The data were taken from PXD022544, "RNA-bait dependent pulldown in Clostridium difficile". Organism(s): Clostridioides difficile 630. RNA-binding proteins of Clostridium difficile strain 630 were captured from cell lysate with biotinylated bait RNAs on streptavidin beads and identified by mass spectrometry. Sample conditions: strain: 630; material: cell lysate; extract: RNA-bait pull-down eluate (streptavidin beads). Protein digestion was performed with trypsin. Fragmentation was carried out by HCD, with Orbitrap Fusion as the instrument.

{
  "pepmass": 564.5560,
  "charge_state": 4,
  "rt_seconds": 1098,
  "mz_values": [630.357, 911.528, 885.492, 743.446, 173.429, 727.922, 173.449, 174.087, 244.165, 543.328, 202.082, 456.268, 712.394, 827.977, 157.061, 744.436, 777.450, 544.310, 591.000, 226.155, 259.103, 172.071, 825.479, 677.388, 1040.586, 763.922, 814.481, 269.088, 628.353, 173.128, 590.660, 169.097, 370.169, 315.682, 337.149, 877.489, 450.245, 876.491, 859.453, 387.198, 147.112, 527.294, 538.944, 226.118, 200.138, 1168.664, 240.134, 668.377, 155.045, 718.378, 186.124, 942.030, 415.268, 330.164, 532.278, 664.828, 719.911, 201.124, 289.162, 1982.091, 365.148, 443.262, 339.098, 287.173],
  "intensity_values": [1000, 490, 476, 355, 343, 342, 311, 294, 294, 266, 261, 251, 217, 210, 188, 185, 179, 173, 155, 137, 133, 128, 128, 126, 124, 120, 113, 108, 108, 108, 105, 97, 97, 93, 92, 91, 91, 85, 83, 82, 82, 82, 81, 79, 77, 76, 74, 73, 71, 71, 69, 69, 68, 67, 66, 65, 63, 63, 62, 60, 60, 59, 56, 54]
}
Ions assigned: 147.112: y1, 244.165: y2, 543.328: y5, 630.357: y6, 315.682: y6 2+, 743.446: y7, 814.481: y8, 911.528: y9, 456.268: y9 2+, 1040.586: y10, 1168.664: y11, 677.388: y13 2+, 727.922: y14 2+, 777.450: y15 2+, 827.977: y16 2+, 885.492: y17 2+, 590.660: y17 3+, 942.030: y18 2+, 628.353: y18 3+, 202.082: b2, 259.103: b3, 226.155: y2-H2O, 876.491: y17-H2O 2+, 174.087: a2, 169.097: internal-PA, 172.071: internal-GN, 173.128: internal-TV-CO, 186.124: internal-GK, 201.124: internal-TV, 287.173: internal-TGK, 330.164: internal-IDT, 387.198: internal-SGNK, 415.268: internal-TGKK, 443.262: internal-GKKE, 591.000: y17 3+ isotope
Plausible peptides: {"NSGNIDTVTGKKEPAISGNKPK": "almost certain"}
Modified residues: none | Theoretical neutral mass: 2254.1917 Da | Precursor error: +1.4 ppm | Cleavages seen: 17 of 21 | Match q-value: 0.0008 | Species: Clostridioides difficile